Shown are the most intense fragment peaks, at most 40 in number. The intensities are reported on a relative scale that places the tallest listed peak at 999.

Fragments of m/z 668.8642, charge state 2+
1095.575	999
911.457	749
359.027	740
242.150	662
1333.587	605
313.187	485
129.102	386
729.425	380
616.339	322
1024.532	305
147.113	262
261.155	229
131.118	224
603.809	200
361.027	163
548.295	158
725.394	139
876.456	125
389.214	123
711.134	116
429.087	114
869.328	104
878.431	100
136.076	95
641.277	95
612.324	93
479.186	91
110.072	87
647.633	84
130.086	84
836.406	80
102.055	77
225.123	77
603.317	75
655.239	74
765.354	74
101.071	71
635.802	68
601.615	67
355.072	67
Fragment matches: [(147.113, "y1"), (725.394, "y6"), (911.457, "y8"), (1024.532, "y9"), (1095.575, "y10"), (548.295, "y10²⁺"), (242.150, "b2"), (313.187, "b3"), (612.324, "b6"), (878.431, "b8"), (129.102, "y1-H2O"), (130.086, "y1-NH3"), (603.317, "y11-H2O²⁺"), (603.809, "y11-NH3²⁺"), (225.123, "b2-NH3"), (101.071, "immonium Q"), (102.055, "immonium E"), (110.072, "immonium H")]
Peptide: LQALGEEHAQIK (0.99)
Modifications: none; Molecular formula: C58H97N17O19; Calculated mass: 1335.7147 Da; Precursor mass error: -0.6 ppm; Share of listed intensity explained: 55%; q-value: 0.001; Source protein: AT05261p (CG31652, Q58CJ1); Protein's organism: Drosophila melanogaster; Precursor neutral mass: 1335.714 Da; Order not shown by the fragments: L1-Q2, G5-E6, E7-H8, A9-I11

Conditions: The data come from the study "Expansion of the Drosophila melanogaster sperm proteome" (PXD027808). Material from Drosophila melanogaster was analysed. Experimental condition: strain: w1118; material: sperm from seminal vesicles; time: 7 days old; medium: cornmeal medium. Protein digestion was performed with trypsin. Instrument used: Q Exactive.